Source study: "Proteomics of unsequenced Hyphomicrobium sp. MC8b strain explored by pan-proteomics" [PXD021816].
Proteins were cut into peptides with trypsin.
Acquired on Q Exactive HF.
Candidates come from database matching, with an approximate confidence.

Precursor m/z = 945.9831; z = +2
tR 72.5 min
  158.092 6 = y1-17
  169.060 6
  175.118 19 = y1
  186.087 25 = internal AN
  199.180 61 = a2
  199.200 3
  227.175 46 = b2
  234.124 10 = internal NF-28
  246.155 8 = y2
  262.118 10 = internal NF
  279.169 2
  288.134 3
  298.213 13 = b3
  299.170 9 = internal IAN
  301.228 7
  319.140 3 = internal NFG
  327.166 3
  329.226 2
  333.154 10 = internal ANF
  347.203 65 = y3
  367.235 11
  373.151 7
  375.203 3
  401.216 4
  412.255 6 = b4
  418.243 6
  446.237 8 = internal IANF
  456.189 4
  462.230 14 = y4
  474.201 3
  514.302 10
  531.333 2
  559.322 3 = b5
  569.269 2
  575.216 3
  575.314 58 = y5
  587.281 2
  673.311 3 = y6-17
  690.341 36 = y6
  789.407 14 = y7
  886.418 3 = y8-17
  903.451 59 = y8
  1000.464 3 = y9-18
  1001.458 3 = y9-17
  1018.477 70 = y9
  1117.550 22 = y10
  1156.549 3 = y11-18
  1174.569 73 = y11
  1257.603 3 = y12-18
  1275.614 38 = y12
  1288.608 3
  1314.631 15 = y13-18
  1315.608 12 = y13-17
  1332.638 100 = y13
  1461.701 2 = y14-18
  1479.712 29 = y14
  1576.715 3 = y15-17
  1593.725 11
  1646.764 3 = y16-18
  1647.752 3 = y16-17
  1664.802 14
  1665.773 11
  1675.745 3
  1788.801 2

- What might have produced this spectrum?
  LIANFGTGVDNVDLDTAR
Confidence: very strong, 99%

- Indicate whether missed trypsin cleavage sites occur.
  It has none.

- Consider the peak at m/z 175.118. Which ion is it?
  Peak m/z 175.118 -> y1: the last residue (R), charge 1+.

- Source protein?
  Glyoxylate reductase (SAMN04488557_3435, A0A1I7NTP1, Hyphomicrobium facile), residues 76 to 93; it is shared, with other genes numbering 1.

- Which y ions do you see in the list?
  y1, y2, y3, y4, y5, y6, y7, y8, y9, y10, y11, y12, y13 and y14.